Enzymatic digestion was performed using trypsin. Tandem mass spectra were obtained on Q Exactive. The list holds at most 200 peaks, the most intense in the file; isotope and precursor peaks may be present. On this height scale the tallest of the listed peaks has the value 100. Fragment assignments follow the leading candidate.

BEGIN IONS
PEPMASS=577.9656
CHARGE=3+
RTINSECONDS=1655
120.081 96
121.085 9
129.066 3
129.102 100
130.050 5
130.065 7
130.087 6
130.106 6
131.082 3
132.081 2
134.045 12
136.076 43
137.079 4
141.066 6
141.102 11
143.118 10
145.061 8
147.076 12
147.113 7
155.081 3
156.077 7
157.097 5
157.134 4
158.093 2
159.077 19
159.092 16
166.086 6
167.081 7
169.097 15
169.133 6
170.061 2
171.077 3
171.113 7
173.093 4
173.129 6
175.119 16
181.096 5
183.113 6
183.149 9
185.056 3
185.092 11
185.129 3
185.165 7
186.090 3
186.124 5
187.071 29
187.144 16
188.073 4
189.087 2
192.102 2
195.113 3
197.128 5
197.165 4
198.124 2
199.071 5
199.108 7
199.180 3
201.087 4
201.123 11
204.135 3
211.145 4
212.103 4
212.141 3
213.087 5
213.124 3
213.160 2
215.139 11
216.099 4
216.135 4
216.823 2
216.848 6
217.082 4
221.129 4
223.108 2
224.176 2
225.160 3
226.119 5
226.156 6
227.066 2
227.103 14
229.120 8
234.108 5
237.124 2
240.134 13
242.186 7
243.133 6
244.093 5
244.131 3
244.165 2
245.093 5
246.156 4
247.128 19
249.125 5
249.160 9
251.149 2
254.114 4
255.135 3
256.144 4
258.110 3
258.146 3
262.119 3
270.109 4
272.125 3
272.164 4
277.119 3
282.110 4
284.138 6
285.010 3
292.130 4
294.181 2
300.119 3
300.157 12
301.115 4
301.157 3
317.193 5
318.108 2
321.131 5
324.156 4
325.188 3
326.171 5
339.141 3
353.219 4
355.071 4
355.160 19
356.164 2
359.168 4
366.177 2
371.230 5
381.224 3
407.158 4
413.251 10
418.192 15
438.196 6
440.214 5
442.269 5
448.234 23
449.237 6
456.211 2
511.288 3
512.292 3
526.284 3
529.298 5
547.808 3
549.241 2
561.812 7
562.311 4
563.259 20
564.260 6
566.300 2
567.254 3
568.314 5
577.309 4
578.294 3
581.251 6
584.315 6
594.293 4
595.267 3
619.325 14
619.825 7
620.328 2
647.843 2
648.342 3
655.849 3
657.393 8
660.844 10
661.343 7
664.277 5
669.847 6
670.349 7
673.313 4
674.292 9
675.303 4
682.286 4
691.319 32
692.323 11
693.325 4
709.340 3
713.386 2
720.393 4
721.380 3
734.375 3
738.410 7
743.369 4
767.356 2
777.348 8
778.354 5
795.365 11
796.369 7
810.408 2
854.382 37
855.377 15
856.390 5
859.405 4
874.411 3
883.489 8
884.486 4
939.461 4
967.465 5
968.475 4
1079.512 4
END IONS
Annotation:
134.05  y1
247.13  y2
242.19  b2
371.23  b3
442.27  b4
529.30  b5
657.39  b6
883.49  b8
561.81  b11^2+
619.33  b12^2+
669.85  b13^2+
229.12  y2-18
224.18  b2-18
225.16  b2-17
353.22  b3-18
213.12  b4-17^2+
511.29  b5-18
660.84  b13-18^2+
734.38  b14-18^2+
120.08  F immonium
121.09  F immonium 13C
562.31  b11^2+ 13C
619.83  b12^2+ 13C
620.33  b12^2+ 13C2
661.34  b13-18^2+ 13C
670.35  b13^2+ 13C
884.49  b8 13C
Proposed peptide: KLEASKPEPAADTFLD
Probability: 99%
Formula: C77H122N18O27
Bond coverage: 11 of 15
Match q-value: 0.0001
Protein: 60S ribosomal protein (AA0117_g3753, A0A177DWF9)
Position in protein: 351-366